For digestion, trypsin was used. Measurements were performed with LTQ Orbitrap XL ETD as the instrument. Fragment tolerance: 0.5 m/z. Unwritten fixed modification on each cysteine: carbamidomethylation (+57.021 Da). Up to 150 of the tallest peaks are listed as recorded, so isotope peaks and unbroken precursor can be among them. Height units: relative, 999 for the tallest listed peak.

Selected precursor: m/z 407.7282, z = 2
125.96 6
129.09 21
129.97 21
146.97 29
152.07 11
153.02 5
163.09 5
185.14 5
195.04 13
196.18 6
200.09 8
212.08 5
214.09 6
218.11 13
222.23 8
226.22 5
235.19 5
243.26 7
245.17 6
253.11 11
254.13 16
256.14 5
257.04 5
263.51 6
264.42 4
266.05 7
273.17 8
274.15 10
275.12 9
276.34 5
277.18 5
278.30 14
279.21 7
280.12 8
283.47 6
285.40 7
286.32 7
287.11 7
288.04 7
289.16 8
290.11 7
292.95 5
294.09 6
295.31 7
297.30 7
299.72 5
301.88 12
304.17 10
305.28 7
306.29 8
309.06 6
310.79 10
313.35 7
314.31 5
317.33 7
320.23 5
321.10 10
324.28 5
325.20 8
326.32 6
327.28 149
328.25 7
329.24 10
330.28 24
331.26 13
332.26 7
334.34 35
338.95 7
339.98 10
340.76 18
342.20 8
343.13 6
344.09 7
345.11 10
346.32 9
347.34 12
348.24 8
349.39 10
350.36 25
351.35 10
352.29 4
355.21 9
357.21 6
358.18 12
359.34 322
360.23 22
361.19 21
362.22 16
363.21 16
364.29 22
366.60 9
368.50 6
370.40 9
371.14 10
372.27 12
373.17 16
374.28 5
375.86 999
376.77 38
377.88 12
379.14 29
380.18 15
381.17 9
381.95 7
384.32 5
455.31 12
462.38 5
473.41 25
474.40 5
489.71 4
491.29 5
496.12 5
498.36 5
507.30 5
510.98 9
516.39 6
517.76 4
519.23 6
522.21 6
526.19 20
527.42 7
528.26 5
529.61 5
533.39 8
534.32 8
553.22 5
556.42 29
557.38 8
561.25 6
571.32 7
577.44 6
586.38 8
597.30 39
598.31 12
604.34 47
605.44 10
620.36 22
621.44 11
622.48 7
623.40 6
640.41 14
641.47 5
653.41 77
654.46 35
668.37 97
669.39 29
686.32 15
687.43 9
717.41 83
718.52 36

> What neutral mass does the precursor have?
From (m/z − 1.00728) × 2 we get 813.442 Da.

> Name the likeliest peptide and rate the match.
#1 PPM[+15.9949]LAAAK [0.99]

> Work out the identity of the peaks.
y1-H2O at 129.09, y7^2 at 359.34, y5 at 473.41, y5 13C at 474.40, b5 at 526.19, b6 at 597.30, b6 13C at 598.31, y6 at 620.36, y6 13C at 621.44, b7 at 668.37, b7 13C at 669.39, y7 at 717.41, y7 13C at 718.52

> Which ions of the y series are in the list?
y5, y6 and y7.

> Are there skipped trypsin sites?
The peptide contains none.

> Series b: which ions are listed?
b5, b6 and b7.